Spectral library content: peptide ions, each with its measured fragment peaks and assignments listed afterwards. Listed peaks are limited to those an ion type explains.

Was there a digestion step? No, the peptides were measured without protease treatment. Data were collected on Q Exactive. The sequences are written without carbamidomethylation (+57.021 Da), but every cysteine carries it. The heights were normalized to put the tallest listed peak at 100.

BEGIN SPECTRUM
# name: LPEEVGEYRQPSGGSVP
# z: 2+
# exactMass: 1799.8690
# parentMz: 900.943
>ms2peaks
MZ 183.150; intensity 32; ion a2,
MZ 199.108; intensity 24; ion internal-PE-CO,
MZ 211.144; intensity 25; ion b2,
MZ 215.139; intensity 9; ion y2,
MZ 227.102; intensity 49; ion internal-PE,
MZ 231.098; intensity 37; ion internal-EE-CO,
MZ 259.093; intensity 7; ion internal-EE,
MZ 340.187; intensity 26; ion b3,
MZ 356.145; intensity 70; ion internal-PEE,
MZ 386.167; intensity 8; ion internal-PSGGS,
MZ 441.235; intensity 9; ion a4,
MZ 455.214; intensity 39; ion internal-PEEV,
MZ 469.230; intensity 53; ion b4,
MZ 485.237; intensity 7; ion y6-H2O,
MZ 540.303; intensity 39; ion a5,
MZ 568.296; intensity 29; ion b5,
MZ 641.277; intensity 7; ion internal-PEEVGE,
MZ 750.358; intensity 7; ion b14++,
MZ 784.871; intensity 49; ion b15-H2O++,
MZ 793.879; intensity 27; ion b15++,
MZ 834.406; intensity 15; ion b16-H2O++,
MZ 843.411; intensity 18; ion b16++,
MZ 884.455; intensity 6; ion y9,
MZ 917.428; intensity 6; ion b8,
MZ 1047.521; intensity 45; ion y10,
MZ 1073.529; intensity 14; ion b9,
MZ 1176.563; intensity 8; ion y11,
MZ 1201.584; intensity 21; ion b10,
MZ 1233.586; intensity 100; ion y12,
MZ 1332.651; intensity 42; ion y13,
MZ 1461.691; intensity 26; ion y14,
MZ 1568.731; intensity 14; ion b15-H2O,
MZ 1572.739; intensity 17; ion y15-H2O,
MZ 1586.745; intensity 8; ion b15,
MZ 1590.740; intensity 24; ion y15,
MZ 1657.819; intensity 20; ion a16,
MZ 1685.818; intensity 20; ion b16
END SPECTRUM
ID confidence: 0.99

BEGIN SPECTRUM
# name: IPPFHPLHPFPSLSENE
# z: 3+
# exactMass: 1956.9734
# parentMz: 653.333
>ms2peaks
MZ 148.061; intensity 74; ion y1,
MZ 183.149; intensity 100; ion a2,
MZ 211.144; intensity 84; ion b2,
MZ 245.077; intensity 83; ion y2-NH3,
MZ 262.103; intensity 54; ion y2,
MZ 342.180; intensity 19; ion internal-PPF,
MZ 382.187; intensity 40; ion internal-PFH,
MZ 479.241; intensity 38; ion internal-PPFH,
MZ 564.332; intensity 21; ion a5,
MZ 592.325; intensity 71; ion b5,
MZ 675.363; intensity 66; ion b12-H2O++,
MZ 684.367; intensity 51; ion b12++,
MZ 689.375; intensity 42; ion b6,
MZ 729.384; intensity 52; ion internal-PFHPLH,
MZ 775.418; intensity 20; ion b14-H2O++,
MZ 848.951; intensity 19; ion b15++,
MZ 939.522; intensity 37; ion b8,
MZ 1183.639; intensity 45; ion b10
END SPECTRUM
ID confidence: 0.95

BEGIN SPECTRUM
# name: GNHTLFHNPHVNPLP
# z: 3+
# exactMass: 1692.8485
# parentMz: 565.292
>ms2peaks
MZ 291.120; intensity 13; ion b3-H2O,
MZ 309.131; intensity 13; ion b3,
MZ 351.178; intensity 18; ion internal-HVN,
MZ 448.231; intensity 27; ion internal-NPHV,
MZ 461.220; intensity 14; ion b8++,
MZ 505.252; intensity 11; ion b5-H2O,
MZ 523.264; intensity 11; ion b5,
MZ 545.284; intensity 12; ion internal-PHVNP,
MZ 569.766; intensity 10; ion b10-NH3++,
MZ 578.276; intensity 50; ion b10++,
MZ 627.812; intensity 16; ion b11++,
MZ 670.331; intensity 13; ion b6,
MZ 675.826; intensity 18; ion b12-H2O++,
MZ 684.832; intensity 100; ion b12++,
MZ 807.390; intensity 15; ion b7,
MZ 921.434; intensity 28; ion b8
END SPECTRUM
ID confidence: 0.99

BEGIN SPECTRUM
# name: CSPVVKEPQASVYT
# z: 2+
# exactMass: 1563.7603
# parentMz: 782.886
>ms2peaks
MZ 169.134; intensity 44; ion internal-PV-CO,
MZ 197.129; intensity 29; ion internal-PV,
MZ 220.075; intensity 63; ion a2,
MZ 226.118; intensity 37; ion internal-PQ,
MZ 228.171; intensity 6; ion internal-VK,
MZ 230.060; intensity 5; ion b2-H2O,
MZ 235.144; intensity 12; ion internal-VY-CO,
MZ 240.134; intensity 6; ion internal-KE-H2O,
MZ 248.070; intensity 62; ion b2,
MZ 258.144; intensity 6; ion internal-KE,
MZ 263.140; intensity 5; ion internal-VY,
MZ 265.119; intensity 38; ion y2-H2O,
MZ 283.129; intensity 100; ion y2,
MZ 296.197; intensity 19; ion internal-PVV,
MZ 297.156; intensity 24; ion internal-PQA,
MZ 327.113; intensity 10; ion b3-H2O,
MZ 345.124; intensity 6; ion b3,
MZ 416.197; intensity 22; ion a4,
MZ 444.191; intensity 32; ion b4,
MZ 483.259; intensity 7; ion internal-KEPQ,
MZ 543.259; intensity 37; ion b5,
MZ 548.778; intensity 8; ion b10++,
MZ 553.335; intensity 10; ion internal-PVVKE,
MZ 592.293; intensity 11; ion b11++,
MZ 765.379; intensity 25; ion y7,
MZ 800.399; intensity 23; ion b7,
MZ 1022.515; intensity 9; ion y9,
MZ 1183.582; intensity 15; ion b11,
MZ 1282.645; intensity 21; ion b12
END SPECTRUM
ID confidence: 0.99